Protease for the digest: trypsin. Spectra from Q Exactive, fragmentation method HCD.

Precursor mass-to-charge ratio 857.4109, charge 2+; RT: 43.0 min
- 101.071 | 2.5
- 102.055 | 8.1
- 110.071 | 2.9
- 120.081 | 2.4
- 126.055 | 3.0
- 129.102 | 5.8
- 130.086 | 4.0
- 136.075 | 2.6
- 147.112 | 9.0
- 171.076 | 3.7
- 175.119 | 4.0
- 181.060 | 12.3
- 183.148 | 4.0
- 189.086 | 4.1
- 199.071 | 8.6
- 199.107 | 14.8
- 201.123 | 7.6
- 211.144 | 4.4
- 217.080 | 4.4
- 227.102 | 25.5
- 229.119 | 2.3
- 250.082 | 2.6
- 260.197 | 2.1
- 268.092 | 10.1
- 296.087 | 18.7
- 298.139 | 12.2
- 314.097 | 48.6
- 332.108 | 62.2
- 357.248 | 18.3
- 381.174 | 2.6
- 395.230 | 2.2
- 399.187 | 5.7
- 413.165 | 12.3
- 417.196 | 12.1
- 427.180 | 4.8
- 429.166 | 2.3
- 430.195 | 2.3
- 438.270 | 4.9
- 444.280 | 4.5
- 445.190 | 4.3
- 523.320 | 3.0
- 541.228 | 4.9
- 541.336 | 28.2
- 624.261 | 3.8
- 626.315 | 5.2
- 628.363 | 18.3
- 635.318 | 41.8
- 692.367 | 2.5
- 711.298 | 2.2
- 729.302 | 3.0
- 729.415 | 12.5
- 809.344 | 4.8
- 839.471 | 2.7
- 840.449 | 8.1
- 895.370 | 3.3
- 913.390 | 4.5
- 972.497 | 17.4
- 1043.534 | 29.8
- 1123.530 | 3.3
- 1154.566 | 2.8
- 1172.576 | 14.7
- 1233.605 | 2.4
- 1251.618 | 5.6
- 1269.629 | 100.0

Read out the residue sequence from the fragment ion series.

From precursor m/z 857.4109 and charge 2+, the neutral mass comes to 1712.807 Da.

We read the y series from the C-terminus, starting from water plus a proton (19.018):
y1 147.112: +128.094 = K
y2 260.197: +113.085 = L/I
y3 357.248: +97.051 = P
y4 444.280: +87.032 = S
y5 541.336: +97.056 = P
y6 628.363: +87.027 = S
y7 729.415: +101.052 = T
y9 972.497: +243.082 = a gap that fits D + Q, or E + N, or G + W (order open)
y10 1043.534: +71.037 = A
y11 1172.576: +129.042 = E
y12 1269.629: +97.053 = P
From the last y ion up to MH+: 444.19 = a stretch that the mass alone does not identify

b series (read from the N-terminus; start 1.007, a proton):
b2 217.080: +216.073 = a gap that fits D + T, or E + S (order open)
b3 332.108: +115.028 = D
b4 445.190: +113.082 = L/I

Combined: <216.073>DLPEA<243.082>TSPSPLK. These steps give only the mass of each gap. Each L may be isoleucine.

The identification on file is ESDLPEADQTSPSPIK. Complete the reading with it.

ES accounts for the 216.073 gap (calc. 216.075).
DQ accounts for the 243.082 gap (calc. 243.086).
Whole peptide: calculated 1712.810 Da, measured 1712.807.

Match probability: 0.99
Labelled peaks: 147.112 is y_1, 260.197 is y_2, 357.248 is y_3, 444.280 is y_4, 541.336 is y_5, 628.363 is y_6, 729.415 is y_7, 972.497 is y_9, 1043.534 is y_10, 1172.576 is y_11, 1269.629 is y_12, 635.318 is y_12++, 217.080 is b_2, 332.108 is b_3, 445.190 is b_4, 129.102 is y_1-H2O, 130.086 is y_1-NH3, 523.320 is y_5-H2O, 840.449 is y_8-NH3, 1154.566 is y_11-H2O, 1251.618 is y_12-H2O, 626.315 is y_12-H2O++, 199.071 is b_2-H2O, 314.097 is b_3-H2O, 427.180 is b_4-H2O, 102.055 is a_1, 189.086 is a_2, 417.196 is a_4, 183.148 is int(LP-CO), 199.107 is int(PE-CO), 201.123 is int(DL-CO), 211.144 is int(LP), 227.102 is int(PE), 229.119 is int(DL), 298.139 is int(PEA), 395.230 is int(PSPI), 413.165 is int(PEAD), 101.071 is immonium Q